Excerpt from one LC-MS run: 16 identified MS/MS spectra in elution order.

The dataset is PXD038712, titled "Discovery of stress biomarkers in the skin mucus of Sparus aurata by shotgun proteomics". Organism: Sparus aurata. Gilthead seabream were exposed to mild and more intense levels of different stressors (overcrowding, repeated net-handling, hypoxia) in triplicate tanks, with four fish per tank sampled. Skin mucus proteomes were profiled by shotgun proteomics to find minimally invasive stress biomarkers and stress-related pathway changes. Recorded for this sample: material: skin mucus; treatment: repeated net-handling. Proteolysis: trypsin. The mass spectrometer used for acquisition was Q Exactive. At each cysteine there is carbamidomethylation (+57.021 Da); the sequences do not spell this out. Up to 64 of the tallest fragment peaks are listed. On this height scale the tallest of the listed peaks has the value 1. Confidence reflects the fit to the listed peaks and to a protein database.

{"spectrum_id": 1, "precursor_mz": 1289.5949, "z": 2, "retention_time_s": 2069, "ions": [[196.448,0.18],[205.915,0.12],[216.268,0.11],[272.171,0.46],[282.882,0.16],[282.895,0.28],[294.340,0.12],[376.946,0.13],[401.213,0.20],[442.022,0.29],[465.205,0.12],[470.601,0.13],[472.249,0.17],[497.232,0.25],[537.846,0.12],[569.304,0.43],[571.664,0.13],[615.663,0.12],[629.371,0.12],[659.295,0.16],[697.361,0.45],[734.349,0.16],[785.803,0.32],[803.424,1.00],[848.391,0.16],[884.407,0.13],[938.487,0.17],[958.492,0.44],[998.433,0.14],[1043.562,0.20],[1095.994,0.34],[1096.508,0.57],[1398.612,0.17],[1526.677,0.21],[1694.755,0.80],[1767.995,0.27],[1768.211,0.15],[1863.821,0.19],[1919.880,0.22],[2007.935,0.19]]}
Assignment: ASAASPSSGPAPAGAASNQDADQPAEPR
P(correct): 0.90
Theoretical neutral mass: 2577.1692 Da
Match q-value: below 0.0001
Measured neutral mass: 2577.175 Da
Annotation:
272.17	y2
401.21	y3
472.25	y4
569.30	y5
697.36	y6
1398.61	y13
1526.68	y15
1694.76	y17
1919.88	y20
1095.99	y23²⁺
659.30	b8
884.41	b11
1863.82	b22-H2O
497.23	int PSSGPA

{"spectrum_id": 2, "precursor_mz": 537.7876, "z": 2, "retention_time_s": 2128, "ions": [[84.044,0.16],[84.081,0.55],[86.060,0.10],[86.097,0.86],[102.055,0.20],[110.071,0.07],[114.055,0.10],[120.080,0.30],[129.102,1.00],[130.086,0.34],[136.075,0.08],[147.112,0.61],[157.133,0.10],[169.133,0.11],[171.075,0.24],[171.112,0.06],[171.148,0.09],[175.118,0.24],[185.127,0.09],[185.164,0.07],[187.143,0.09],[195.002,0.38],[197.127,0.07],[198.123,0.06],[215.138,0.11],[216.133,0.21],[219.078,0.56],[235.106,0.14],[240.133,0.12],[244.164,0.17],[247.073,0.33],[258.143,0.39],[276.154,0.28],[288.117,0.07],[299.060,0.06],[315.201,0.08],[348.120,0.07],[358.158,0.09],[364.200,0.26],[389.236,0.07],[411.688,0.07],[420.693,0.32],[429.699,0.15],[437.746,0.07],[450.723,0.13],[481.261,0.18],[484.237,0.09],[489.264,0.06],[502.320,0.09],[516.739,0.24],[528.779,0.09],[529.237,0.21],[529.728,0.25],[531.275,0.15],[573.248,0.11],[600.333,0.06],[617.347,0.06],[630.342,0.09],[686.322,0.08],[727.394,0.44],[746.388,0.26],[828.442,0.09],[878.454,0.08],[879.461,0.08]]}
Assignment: [Acetyl]-ASKEDLIEK
P(correct): 0.99
Theoretical neutral mass: 1073.5605 Da
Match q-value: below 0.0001
Measured neutral mass: 1073.561 Da
Annotation:
147.11	y1
276.15	y2
389.24	y3
502.32	y4
617.35	y5
746.39	y6
437.75	y7²⁺
481.26	y8²⁺
114.06	b1
573.25	b5
129.10	y1-H2O
130.09	y1-NH3
258.14	y2-H2O
86.06	a1
528.78	prec-H2O²⁺
358.16	int EDL
84.04	Imm-E-H2O
84.08	Imm-K-NH3
86.10	Imm-L/I
102.06	Imm-E

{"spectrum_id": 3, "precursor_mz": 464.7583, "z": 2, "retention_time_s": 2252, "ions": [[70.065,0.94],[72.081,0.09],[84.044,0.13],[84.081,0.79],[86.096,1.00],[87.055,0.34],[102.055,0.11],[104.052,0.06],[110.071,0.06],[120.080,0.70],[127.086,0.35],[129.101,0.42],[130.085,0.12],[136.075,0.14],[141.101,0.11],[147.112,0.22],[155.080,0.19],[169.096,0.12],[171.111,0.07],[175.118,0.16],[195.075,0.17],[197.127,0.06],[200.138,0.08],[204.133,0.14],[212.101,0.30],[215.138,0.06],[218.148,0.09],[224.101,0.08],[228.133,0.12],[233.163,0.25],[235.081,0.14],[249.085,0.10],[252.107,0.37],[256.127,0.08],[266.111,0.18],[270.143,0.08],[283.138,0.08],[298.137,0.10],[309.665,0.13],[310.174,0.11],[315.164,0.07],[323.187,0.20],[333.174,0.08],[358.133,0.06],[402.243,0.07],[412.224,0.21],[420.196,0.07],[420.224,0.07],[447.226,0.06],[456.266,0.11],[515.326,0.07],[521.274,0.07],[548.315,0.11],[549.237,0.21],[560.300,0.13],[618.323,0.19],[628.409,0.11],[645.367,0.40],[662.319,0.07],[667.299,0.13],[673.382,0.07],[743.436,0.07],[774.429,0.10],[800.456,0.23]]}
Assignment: GPTINIEGK
P(correct): 0.99
Theoretical neutral mass: 927.5025 Da
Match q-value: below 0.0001
Measured neutral mass: 927.502 Da
Annotation:
147.11	y1
204.13	y2
333.17	y3
560.30	y5
673.38	y6
774.43	y7
155.08	b2
256.13	b3
129.10	y1-H2O
130.09	y1-NH3
315.16	y3-H2O
127.09	a2
228.13	a3
70.07	Imm-P
84.04	Imm-E-H2O
84.08	Imm-K-NH3
86.10	Imm-L/I
87.06	Imm-N
102.06	Imm-E

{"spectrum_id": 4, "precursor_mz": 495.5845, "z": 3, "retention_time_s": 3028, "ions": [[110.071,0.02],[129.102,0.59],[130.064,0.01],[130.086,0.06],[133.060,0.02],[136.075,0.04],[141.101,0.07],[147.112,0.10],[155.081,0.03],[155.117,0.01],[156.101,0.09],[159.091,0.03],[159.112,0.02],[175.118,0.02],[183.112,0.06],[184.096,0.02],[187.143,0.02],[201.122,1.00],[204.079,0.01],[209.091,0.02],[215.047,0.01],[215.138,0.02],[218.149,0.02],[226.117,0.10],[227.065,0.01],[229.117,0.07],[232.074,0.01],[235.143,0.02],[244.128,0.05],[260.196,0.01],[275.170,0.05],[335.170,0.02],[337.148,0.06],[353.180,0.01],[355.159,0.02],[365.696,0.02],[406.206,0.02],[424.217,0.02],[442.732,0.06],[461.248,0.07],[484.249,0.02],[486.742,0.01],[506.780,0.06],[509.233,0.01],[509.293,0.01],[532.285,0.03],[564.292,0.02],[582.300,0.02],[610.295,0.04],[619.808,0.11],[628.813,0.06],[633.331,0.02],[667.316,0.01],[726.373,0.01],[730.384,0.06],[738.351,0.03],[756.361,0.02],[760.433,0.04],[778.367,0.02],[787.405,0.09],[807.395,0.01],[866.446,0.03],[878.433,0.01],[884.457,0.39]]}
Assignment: DIEDKPGPTAWGAK
P(correct): 0.99
Theoretical neutral mass: 1483.7307 Da
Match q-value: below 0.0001
Measured neutral mass: 1483.732 Da
Annotation:
147.11	y1
218.15	y2
275.17	y3
461.25	y4
532.29	y5
633.33	y6
730.38	y7
365.70	y7²⁺
787.41	y8
884.46	y9
442.73	y9²⁺
506.78	y10²⁺
564.29	y11²⁺
628.81	y12²⁺
229.12	b2
129.10	y1-H2O
130.09	y1-NH3
866.45	y9-H2O
619.81	y12-H2O²⁺
201.12	a2
155.08	int PG
244.13	int DK
353.18	int PGPT
424.22	int PGPTA
610.30	int PGPTAW
159.09	Imm-W

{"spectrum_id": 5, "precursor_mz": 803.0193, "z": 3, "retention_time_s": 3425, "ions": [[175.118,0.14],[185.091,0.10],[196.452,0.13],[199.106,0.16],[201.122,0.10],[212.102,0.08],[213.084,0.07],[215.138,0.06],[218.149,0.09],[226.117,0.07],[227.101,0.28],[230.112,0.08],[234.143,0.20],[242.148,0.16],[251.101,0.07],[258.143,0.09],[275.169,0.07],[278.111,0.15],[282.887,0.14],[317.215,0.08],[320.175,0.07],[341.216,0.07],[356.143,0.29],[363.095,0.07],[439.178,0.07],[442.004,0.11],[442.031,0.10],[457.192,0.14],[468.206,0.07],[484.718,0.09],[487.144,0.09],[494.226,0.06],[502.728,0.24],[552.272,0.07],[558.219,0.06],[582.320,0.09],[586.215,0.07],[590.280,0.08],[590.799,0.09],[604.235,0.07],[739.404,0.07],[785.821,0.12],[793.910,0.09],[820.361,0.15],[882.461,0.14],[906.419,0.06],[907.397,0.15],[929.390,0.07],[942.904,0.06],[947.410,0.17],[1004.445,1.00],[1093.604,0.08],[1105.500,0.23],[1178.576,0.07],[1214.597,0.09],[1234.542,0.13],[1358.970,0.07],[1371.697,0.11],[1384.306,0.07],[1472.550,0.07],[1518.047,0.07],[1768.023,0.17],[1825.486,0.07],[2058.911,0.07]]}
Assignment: LQSCDLTEPEETPSTEADEQK
P(correct): 0.99
Theoretical neutral mass: 2406.0380 Da
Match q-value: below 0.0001
Measured neutral mass: 2406.036 Da
Annotation:
275.17	y2
590.28	y5
820.36	y7
907.40	y8
1004.45	y9
502.73	y9²⁺
1105.50	y10
1234.54	y11
242.15	b2
604.24	b5
947.41	b8
258.14	y2-NH3
494.23	y9-NH3²⁺
929.39	b8-H2O
356.14	int EPE
363.10	int SCD
457.19	int TEPE

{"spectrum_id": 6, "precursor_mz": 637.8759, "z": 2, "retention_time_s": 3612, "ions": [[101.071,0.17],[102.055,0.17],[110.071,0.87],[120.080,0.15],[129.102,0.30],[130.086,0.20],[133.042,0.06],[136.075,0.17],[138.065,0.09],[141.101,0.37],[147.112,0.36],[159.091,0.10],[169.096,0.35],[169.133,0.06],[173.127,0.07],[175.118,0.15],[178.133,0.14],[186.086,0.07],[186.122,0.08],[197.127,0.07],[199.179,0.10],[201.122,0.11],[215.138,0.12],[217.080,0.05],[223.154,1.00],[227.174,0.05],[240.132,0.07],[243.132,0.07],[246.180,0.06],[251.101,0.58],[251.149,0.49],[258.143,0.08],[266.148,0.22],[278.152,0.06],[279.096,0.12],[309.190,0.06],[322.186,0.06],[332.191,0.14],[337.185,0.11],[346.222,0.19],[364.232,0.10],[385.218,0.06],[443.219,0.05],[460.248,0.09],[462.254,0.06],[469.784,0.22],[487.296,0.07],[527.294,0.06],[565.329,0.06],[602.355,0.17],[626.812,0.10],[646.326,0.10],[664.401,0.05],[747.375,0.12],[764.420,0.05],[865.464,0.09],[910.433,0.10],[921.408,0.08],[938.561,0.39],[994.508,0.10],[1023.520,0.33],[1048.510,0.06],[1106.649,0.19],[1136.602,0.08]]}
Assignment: APPAPPTGLVVQK
P(correct): 0.90
Theoretical neutral mass: 1273.7394 Da
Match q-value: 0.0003
Measured neutral mass: 1273.737 Da
Annotation:
147.11	y1
938.56	y9
469.78	y9²⁺
1106.65	y11
602.36	y12²⁺
169.10	b2
266.15	b3
337.19	b4
129.10	y1-H2O
130.09	y1-NH3
258.14	y2-NH3
141.10	a2
309.19	a4
565.33	int PPTGLV
101.07	Imm-Q

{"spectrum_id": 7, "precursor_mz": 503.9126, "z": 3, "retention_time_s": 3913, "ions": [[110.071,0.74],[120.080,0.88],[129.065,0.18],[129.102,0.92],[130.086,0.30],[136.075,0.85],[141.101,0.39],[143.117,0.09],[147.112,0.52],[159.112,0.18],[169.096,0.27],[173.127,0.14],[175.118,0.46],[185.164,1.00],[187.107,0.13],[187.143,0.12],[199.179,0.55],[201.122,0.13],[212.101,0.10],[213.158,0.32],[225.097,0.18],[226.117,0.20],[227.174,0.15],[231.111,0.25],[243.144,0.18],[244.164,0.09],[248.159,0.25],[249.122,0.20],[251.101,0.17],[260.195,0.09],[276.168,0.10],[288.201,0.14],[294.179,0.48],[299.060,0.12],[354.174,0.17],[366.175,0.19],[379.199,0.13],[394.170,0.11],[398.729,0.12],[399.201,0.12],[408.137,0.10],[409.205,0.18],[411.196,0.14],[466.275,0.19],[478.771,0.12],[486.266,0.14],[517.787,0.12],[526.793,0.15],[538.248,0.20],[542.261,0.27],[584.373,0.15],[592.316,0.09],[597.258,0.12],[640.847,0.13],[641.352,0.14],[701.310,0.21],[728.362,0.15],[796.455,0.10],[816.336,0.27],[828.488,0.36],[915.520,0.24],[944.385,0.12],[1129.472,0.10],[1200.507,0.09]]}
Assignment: IVPAGQGADYEDFK
P(correct): 0.99
Theoretical neutral mass: 1508.7147 Da
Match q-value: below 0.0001
Measured neutral mass: 1508.716 Da
Annotation:
147.11	y1
294.18	y2
409.21	y3
538.25	y4
701.31	y5
816.34	y6
944.39	y8
1129.47	y10
1200.51	y11
213.16	b2
129.10	y1-H2O
130.09	y1-NH3
276.17	y2-H2O
185.16	a2
226.12	int PAG
354.17	int PAGQ
408.14	int DYE
411.20	int PAGQG
120.08	Imm-F
136.08	Imm-Y

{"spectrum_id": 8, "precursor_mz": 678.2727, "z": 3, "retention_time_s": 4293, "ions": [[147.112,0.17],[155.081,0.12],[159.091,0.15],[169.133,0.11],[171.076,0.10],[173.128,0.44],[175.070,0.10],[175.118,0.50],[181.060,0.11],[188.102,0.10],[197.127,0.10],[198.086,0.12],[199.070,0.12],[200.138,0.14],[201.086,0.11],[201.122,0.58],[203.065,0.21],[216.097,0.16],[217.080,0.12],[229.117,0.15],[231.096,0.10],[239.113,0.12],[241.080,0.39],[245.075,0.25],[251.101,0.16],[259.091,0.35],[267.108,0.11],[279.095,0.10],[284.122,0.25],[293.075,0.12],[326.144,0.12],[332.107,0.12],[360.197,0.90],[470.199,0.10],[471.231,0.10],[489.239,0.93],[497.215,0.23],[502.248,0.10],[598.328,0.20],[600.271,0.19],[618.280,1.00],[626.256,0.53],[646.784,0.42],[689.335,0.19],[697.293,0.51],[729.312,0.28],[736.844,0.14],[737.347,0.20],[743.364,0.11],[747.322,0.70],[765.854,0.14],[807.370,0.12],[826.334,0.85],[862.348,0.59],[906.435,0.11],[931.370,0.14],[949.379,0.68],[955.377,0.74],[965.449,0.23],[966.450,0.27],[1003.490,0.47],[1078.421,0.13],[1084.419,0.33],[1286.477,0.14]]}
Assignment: DLMHEAEEESDEEEGQR
P(correct): 0.99
Theoretical neutral mass: 2031.7964 Da
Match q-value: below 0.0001
Measured neutral mass: 2031.796 Da
Annotation:
175.12	y1
360.20	y3
489.24	y4
618.28	y5
747.32	y6
862.35	y7
949.38	y8
1078.42	y9
229.12	b2
497.22	b4
626.26	b5
697.29	b6
826.33	b7
955.38	b8
1084.42	b9
1286.48	b11
471.23	y4-H2O
600.27	y5-H2O
729.31	y6-H2O
931.37	y8-H2O
201.12	a2
175.07	int SD-CO
199.07	int ES-H2O
201.09	int EA
203.07	int SD
217.08	int ES
231.10	int EE-CO
239.11	int HE-CO
241.08	int EE-H2O
245.08	int DE
259.09	int EE
267.11	int HE
332.11	int ESD

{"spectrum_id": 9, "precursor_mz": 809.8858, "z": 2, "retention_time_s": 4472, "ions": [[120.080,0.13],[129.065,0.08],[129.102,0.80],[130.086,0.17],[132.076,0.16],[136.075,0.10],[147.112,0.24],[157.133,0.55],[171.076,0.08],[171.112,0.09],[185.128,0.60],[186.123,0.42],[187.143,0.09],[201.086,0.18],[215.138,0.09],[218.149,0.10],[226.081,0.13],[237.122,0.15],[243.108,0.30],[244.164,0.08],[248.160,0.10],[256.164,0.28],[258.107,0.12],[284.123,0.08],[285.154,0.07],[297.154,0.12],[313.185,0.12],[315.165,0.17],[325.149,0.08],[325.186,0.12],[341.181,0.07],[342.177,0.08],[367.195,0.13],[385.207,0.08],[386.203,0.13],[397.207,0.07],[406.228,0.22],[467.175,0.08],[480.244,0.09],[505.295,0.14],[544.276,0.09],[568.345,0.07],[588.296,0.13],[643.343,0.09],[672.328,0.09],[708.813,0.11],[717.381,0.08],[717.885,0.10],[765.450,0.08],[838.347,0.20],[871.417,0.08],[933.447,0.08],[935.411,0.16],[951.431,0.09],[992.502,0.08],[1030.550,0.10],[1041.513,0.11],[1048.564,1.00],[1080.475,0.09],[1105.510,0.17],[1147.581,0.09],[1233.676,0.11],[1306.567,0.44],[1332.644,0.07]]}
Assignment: AIQPEELSSCGWNK
P(correct): 0.90
Theoretical neutral mass: 1617.7457 Da
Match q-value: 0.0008
Measured neutral mass: 1617.757 Da
Annotation:
147.11	y1
838.35	y7
951.43	y8
1080.48	y9
1306.57	y11
185.13	b2
313.19	b3
129.10	y1-H2O
130.09	y1-NH3
708.81	y12-H2O²⁺
157.13	a2
Probable co-eluting peptide: ALAEGKPGELFVGTTK (2+), giving y2 248.16, b3 256.16, b4 385.21, y4 406.23, y5 505.30, y7 765.45, y10 1048.56, y12 1233.68

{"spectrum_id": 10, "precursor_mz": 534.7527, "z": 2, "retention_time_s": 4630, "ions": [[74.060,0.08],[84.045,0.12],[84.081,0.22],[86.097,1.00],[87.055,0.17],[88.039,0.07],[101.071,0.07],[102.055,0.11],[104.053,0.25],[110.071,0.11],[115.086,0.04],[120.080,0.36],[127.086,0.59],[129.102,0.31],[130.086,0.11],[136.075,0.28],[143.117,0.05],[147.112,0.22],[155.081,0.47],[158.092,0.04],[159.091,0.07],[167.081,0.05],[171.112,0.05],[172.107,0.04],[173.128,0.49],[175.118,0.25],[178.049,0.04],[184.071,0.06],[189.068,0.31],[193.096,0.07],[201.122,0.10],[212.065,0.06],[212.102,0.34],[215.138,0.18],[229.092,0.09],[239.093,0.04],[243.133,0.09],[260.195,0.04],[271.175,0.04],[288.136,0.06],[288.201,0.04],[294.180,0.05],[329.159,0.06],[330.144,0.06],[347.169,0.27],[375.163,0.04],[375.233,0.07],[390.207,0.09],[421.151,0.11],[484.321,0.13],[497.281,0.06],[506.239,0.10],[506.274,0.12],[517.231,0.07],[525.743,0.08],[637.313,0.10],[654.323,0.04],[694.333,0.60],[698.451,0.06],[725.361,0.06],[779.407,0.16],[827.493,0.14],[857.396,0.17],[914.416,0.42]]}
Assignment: GPGYGMMSIR
P(correct): 0.99
Theoretical neutral mass: 1067.4892 Da
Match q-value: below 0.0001
Measured neutral mass: 1067.491 Da
Annotation:
175.12	y1
288.20	y2
375.23	y3
506.27	y4
637.31	y5
694.33	y6
857.40	y7
914.42	y8
506.24	y9²⁺
155.08	b2
212.10	b3
375.16	b4
158.09	y1-NH3
271.18	y2-NH3
127.09	a2
347.17	a4
525.74	prec-H2O²⁺
173.13	int SI-CO
189.07	int GM
201.12	int SI
86.10	Imm-L/I
104.05	Imm-M
136.08	Imm-Y

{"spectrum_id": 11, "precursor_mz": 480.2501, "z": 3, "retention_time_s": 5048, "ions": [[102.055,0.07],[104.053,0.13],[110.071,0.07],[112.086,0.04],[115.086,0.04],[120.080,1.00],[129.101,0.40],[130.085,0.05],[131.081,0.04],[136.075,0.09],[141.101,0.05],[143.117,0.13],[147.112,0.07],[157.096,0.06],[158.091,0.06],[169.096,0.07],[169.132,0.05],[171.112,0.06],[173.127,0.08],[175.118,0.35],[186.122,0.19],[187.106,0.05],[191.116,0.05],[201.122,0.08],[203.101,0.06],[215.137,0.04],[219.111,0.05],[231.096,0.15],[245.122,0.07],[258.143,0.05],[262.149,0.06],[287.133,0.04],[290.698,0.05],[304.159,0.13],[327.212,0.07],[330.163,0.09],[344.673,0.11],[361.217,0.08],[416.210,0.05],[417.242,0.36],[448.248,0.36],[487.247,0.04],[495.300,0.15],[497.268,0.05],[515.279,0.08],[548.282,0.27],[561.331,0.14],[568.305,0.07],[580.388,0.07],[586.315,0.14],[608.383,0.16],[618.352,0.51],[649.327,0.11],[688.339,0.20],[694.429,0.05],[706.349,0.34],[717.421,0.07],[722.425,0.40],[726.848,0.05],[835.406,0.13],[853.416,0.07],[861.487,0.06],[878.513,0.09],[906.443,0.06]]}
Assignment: GKTEVAFGTMLER
P(correct): 0.99
Theoretical neutral mass: 1437.7286 Da
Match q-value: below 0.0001
Measured neutral mass: 1437.728 Da
Annotation:
175.12	y1
304.16	y2
417.24	y3
548.28	y4
649.33	y5
706.35	y6
853.42	y7
186.12	b2
416.21	b4
515.28	b5
258.14	b5²⁺
586.32	b6
158.09	y1-NH3
287.13	y2-NH3
688.34	y6-H2O
344.67	y6-H2O²⁺
835.41	y7-H2O
906.44	y8-H2O
169.10	b2-NH3
497.27	b5-H2O
568.31	b6-H2O
143.12	int VA-CO
171.11	int VA
191.12	int AF-CO
203.10	int TE-CO
219.11	int AF
231.10	int TE
330.16	int TEV
102.06	Imm-E
104.05	Imm-M
112.09	Imm-R-NH3
120.08	Imm-F

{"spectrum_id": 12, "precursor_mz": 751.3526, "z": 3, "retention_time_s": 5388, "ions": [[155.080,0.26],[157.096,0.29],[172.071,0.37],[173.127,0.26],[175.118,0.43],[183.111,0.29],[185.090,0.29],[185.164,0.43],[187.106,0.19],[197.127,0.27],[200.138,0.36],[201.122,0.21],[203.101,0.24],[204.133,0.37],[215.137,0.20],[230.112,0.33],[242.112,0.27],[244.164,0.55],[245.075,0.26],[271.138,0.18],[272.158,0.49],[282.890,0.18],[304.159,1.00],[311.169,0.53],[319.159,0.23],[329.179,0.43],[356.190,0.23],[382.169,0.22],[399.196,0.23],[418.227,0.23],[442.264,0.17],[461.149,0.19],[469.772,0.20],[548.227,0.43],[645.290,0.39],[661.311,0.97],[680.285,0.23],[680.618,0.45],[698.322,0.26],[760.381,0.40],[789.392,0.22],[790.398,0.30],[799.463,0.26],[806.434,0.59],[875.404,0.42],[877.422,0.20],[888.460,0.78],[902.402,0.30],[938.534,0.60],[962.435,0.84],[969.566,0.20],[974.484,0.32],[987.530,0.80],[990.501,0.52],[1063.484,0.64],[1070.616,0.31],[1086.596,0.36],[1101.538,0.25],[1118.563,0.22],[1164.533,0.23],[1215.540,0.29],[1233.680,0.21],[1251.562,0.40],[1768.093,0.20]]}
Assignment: VTQISEDEVSTTSDVLEDER
P(correct): 0.99
Theoretical neutral mass: 2251.0339 Da
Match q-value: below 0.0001
Measured neutral mass: 2251.036 Da
Annotation:
175.12	y1
304.16	y2
548.23	y4
661.31	y5
760.38	y6
875.40	y7
962.44	y8
1063.48	y9
1164.53	y10
1251.56	y11
201.12	b2
329.18	b3
442.26	b4
902.40	b8
183.11	b2-H2O
311.17	b3-H2O
173.13	a2
461.15	int SEDE

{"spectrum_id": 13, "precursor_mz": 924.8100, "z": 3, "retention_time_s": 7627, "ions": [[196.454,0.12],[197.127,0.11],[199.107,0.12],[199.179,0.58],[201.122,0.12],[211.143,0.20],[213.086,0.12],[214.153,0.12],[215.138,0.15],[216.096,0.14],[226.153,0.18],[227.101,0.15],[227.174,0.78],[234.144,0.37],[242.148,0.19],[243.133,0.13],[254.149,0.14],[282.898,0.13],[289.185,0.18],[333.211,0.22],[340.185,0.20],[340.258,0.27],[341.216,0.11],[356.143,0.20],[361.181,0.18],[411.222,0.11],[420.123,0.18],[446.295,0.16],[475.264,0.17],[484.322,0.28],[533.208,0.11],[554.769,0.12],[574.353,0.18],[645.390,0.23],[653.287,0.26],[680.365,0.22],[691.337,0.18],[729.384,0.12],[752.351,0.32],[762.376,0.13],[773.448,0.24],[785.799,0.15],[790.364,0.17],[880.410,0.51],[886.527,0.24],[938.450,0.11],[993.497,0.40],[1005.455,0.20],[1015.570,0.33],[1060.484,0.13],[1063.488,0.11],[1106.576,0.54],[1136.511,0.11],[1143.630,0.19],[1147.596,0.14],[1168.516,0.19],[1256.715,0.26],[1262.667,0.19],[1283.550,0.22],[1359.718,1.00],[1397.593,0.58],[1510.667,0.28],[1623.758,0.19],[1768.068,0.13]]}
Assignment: QKETPEELTSASSQLQELQAQLVSK
P(correct): 0.90
Theoretical neutral mass: 2771.4189 Da
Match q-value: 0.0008
Measured neutral mass: 2771.408 Da
Annotation:
234.14	y2
333.21	y3
446.30	y4
574.35	y5
645.39	y6
773.45	y7
886.53	y8
1015.57	y9
1143.63	y10
1256.72	y11
215.14	y4-NH3²⁺
938.45	b8-NH3

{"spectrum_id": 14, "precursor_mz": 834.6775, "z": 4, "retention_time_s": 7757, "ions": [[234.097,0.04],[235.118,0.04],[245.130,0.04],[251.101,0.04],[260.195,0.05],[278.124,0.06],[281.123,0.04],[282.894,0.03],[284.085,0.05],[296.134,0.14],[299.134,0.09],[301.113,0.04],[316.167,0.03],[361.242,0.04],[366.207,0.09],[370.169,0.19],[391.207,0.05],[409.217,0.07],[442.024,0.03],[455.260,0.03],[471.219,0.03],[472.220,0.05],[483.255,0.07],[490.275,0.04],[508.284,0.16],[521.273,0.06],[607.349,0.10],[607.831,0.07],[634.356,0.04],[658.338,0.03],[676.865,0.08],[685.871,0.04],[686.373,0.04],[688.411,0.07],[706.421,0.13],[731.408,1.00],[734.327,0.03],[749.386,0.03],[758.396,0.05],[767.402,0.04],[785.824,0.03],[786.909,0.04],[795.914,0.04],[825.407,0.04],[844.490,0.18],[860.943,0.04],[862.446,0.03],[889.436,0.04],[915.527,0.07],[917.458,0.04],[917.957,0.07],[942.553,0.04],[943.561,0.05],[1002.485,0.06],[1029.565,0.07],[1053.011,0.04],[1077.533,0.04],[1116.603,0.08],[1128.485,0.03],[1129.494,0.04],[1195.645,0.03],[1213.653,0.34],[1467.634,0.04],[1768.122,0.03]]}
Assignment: GHTLVVVPHLTESYGQDTSTPSNAIPLCTLK
P(correct): 0.99
Theoretical neutral mass: 3334.6867 Da
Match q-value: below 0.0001
Measured neutral mass: 3334.681 Da
Annotation:
260.20	y2
361.24	y3
521.27	y4
634.36	y5
731.41	y6
366.21	y6²⁺
844.49	y7
915.53	y8
1029.57	y9
1116.60	y10
1213.65	y11
296.13	b3
409.22	b4
508.28	b5
607.35	b6
706.42	b7
685.87	b13²⁺
767.40	b14²⁺
795.91	b15²⁺
917.46	b17²⁺
1195.65	y11-H2O
278.12	b3-H2O
391.21	b4-H2O
490.28	b5-H2O
688.41	b7-H2O
676.87	b13-H2O²⁺
758.40	b14-H2O²⁺
786.91	b15-H2O²⁺
1002.49	b19-H2O²⁺
1053.01	b20-H2O²⁺
235.12	int PH
251.10	int SY
281.12	int PSN-H2O
299.13	int PSN
301.11	int GQD
370.17	int PSNA
472.22	int PLCT
483.26	int PSNAI
686.37	b13²⁺ isotope
917.96	b17²⁺ isotope

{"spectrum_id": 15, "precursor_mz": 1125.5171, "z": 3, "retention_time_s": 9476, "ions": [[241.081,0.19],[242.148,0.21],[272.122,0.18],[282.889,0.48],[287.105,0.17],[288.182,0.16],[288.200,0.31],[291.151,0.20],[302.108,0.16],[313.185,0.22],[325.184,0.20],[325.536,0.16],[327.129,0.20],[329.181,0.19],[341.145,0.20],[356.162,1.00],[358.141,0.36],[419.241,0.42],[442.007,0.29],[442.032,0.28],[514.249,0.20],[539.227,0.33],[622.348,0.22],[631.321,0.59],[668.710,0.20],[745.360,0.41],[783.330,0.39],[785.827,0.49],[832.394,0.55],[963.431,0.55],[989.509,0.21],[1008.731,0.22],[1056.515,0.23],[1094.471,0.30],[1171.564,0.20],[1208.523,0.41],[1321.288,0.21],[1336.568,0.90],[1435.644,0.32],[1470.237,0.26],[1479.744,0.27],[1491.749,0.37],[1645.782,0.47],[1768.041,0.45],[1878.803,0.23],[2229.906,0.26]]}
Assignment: [Gln->pyro-Glu]-QLMSNPEMLSQIMENPLVQNMMSNPDLMR
P(correct): 0.90
Theoretical neutral mass: 3373.5307 Da
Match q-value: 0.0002
Measured neutral mass: 3373.529 Da
Annotation:
419.24	y3
631.32	y5
745.36	y6
832.39	y7
963.43	y8
1094.47	y9
1208.52	y10
1336.57	y11
1435.64	y12
1645.78	y14
356.16	b3
783.33	b7
539.23	b5-H2O
242.15	int QI
325.18	int NPL
327.13	int NPD
329.18	int LSQ
341.15	int NPE
358.14	int PEM

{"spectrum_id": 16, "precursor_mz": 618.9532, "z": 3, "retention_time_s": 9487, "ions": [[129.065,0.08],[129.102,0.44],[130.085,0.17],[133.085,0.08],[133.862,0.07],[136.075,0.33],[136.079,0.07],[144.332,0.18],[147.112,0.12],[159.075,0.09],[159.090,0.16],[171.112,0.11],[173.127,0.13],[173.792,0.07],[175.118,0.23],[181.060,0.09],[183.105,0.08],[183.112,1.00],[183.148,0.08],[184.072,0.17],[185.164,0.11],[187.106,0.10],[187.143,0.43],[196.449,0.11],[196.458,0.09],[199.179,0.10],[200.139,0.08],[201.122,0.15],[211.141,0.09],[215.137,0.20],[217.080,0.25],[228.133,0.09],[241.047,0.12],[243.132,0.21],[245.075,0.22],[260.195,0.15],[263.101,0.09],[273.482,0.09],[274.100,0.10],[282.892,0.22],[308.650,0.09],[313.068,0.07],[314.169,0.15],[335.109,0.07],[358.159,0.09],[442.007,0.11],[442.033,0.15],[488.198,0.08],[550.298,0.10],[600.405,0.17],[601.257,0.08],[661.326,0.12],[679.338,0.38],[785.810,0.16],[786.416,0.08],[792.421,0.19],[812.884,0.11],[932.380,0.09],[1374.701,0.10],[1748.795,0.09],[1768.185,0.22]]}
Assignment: DELADAVDSM[Oxidation]IEEVFR
P(correct): 0.90
Theoretical neutral mass: 1853.8353 Da
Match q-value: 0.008
Measured neutral mass: 1853.838 Da
Annotation:
175.12	y1
550.30	y4
679.34	y5
792.42	y6
245.08	b2
358.16	b3
661.33	y5-H2O
217.08	a2